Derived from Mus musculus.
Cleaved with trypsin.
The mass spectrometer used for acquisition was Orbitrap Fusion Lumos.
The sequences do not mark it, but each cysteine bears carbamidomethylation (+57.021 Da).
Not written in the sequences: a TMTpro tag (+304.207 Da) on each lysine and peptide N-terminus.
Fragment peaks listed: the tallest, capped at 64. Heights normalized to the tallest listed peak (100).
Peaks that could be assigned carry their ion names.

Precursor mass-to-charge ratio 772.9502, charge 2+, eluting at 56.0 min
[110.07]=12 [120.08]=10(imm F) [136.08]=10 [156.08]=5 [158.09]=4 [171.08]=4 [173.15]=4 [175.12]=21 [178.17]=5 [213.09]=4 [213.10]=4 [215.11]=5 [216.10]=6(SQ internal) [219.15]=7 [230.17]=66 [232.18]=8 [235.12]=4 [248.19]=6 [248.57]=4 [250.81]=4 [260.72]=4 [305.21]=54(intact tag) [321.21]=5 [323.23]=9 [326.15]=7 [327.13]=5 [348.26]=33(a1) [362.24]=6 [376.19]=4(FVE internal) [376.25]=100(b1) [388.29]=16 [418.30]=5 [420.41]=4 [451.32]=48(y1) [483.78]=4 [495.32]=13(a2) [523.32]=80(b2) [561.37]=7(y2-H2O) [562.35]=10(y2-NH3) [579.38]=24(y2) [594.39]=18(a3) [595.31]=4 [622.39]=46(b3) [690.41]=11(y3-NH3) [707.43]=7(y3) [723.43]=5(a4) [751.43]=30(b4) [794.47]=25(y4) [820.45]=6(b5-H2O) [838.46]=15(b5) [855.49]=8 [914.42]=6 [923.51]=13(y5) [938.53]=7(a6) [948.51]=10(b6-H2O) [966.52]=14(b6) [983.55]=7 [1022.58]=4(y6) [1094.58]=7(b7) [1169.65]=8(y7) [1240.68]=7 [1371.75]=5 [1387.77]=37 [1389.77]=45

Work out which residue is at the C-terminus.
K, that is, lysine.

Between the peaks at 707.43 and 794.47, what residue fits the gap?
With a residue mass of 87.03, serine (S) matches the gap of 87.04.

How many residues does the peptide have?
Length: 8 residues.

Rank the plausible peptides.
AFVESQQK
Posterior probability: 99%

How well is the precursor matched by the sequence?
A theoretical m/z of 772.9500 puts the error at +0.2 ppm.

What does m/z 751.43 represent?
The ion b4 gives the peak at m/z 751.43; it corresponds to the first 4 residues (AFVE), charge 1+.

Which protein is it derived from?
Microtubule-actin cross-linking factor 1, isoforms 1/2/3/4 (Macf1, Q9QXZ0), residues 1359 to 1366.

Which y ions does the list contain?
y1, y2, y3, y4, y5, y6 and y7.